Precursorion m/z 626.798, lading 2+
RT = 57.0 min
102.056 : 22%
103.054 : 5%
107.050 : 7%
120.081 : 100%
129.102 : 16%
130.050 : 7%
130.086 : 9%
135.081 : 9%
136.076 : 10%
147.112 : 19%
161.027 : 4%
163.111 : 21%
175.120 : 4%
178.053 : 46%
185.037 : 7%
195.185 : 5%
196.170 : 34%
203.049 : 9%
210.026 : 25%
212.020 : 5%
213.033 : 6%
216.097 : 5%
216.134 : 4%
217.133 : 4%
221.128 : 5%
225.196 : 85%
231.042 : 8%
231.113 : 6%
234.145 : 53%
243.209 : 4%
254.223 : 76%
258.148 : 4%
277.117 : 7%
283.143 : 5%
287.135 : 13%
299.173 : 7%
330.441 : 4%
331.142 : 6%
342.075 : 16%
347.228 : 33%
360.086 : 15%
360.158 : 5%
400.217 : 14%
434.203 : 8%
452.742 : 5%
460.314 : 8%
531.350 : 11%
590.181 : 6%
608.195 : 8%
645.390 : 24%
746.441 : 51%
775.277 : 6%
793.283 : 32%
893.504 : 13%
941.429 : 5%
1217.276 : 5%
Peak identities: 147.112 = y1+ +K, 234.145 = y2+ +S, 347.228 = y3+ +I, 460.314 = y4+ +I, 531.350 = y5+ +A, 645.390 = y6+ +N, 746.441 = y7+ +T, 893.504 = y8+ +F, 231.042 = b2+ +C(+39.99)S, 360.086 = b3+ +E, 608.195 = b5+ +FT, 793.283 = b7+ +NA, 129.102 = y1-H2O+, 130.086 = y1-NH3+, 216.134 = y2-H2O+, 213.033 = b2-H2O+, 342.075 = b3-H2O+, 590.181 = b5-H2O+, 775.277 = b7-H2O+, 203.049 = a2+, 216.097 = internal TN, 277.117 = internal EF, 287.135 = internal TNA, 299.173 = internal NAI, 400.217 = internal TNAI, 434.203 = internal FTNA, 102.056 = Imm-E, 120.081 = Imm-F
Call: C(+39.99)SEFTNAIISK
Match confidence: likely
Neutral mass: 1251.581 Da

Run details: Proteins were cut into peptides with trypsin. These are HCD spectra acquired on Q Exactive.